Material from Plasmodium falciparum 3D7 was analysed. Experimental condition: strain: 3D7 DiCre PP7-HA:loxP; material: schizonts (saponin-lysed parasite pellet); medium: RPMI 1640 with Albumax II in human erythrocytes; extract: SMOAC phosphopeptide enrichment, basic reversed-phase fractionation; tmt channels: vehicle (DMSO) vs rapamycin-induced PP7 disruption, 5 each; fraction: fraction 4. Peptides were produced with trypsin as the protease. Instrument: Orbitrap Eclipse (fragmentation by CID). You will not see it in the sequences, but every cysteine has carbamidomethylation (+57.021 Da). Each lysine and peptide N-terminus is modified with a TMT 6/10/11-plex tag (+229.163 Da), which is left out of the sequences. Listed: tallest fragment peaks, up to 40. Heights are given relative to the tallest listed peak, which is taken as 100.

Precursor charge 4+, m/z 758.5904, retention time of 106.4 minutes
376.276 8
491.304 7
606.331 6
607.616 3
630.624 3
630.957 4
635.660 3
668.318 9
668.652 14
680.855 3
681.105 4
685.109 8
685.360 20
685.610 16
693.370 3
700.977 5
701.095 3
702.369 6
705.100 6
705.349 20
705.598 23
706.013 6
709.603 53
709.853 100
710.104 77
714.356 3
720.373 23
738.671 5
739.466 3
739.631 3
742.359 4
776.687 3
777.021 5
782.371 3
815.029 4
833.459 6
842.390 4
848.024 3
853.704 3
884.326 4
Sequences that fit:
#1 NES[Phospho]EDEIKS[Phospho]MHS[Phospho]LLNDDK, 90%
PTMs: phosphorylation on S3, phosphorylation on S9 and phosphorylation on S12
Calculated mass: 3030.3304 Da
Precursor mass error: +0.7 ppm
Backbone bonds with an ion: 8 of 17
Protein's organism: Plasmodium falciparum
Neutral mass: 3030.332 Da
Order not shown by the fragments: N1-E2, S3-D5, E6-K8, S9-L13
Fragment ions:
376.28 y1
491.30 y2
606.33 y3
693.37 b8-98^2
702.37 y4-18
720.37 y4
742.36 b8^2
833.46 y5
842.39 b10-98^2
853.70 y16^3
884.33 b5